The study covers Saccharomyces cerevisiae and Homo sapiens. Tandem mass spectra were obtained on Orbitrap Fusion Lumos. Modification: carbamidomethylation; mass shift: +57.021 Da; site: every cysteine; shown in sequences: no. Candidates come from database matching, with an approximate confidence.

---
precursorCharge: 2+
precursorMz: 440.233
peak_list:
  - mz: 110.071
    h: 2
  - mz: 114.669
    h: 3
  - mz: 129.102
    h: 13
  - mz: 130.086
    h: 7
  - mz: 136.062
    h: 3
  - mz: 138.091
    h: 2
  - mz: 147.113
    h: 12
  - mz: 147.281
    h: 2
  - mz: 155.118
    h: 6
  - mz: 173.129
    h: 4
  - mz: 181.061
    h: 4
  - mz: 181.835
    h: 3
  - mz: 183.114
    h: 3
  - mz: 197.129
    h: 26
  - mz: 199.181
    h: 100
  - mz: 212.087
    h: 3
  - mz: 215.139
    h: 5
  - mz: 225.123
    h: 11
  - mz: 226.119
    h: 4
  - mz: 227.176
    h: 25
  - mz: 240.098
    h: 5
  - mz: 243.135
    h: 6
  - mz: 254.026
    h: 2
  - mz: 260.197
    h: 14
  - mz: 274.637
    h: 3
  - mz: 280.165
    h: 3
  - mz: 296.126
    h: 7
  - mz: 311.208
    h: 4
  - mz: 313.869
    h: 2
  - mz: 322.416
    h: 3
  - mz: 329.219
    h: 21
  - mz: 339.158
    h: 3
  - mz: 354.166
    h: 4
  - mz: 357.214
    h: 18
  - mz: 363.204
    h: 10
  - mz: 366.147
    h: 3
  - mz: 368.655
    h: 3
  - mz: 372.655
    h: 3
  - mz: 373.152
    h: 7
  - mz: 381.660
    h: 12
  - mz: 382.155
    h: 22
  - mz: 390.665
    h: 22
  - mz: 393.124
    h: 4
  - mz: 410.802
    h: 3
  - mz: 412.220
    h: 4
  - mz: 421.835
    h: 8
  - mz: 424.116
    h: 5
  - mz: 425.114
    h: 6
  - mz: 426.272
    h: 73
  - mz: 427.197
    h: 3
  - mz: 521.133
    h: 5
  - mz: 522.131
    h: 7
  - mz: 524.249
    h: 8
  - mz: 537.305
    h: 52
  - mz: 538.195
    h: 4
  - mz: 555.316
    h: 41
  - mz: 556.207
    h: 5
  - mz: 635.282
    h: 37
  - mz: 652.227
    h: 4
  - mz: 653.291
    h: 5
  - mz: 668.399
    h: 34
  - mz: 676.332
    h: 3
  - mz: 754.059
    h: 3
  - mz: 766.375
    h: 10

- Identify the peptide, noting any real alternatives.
  LIEIS(ph)PK - 99%

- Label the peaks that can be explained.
  129.102 y1-H2O
130.086 y1-NH3
147.113 y1
199.181 a2
215.139 int IE-CO
225.123 int IE-H2O
227.176 b2
243.135 int IE
426.272 y4-H3PO4
524.249 y4
555.316 y5-H3PO4
635.282 y5-H2O
653.291 y5
668.399 y6-H3PO4
766.375 y6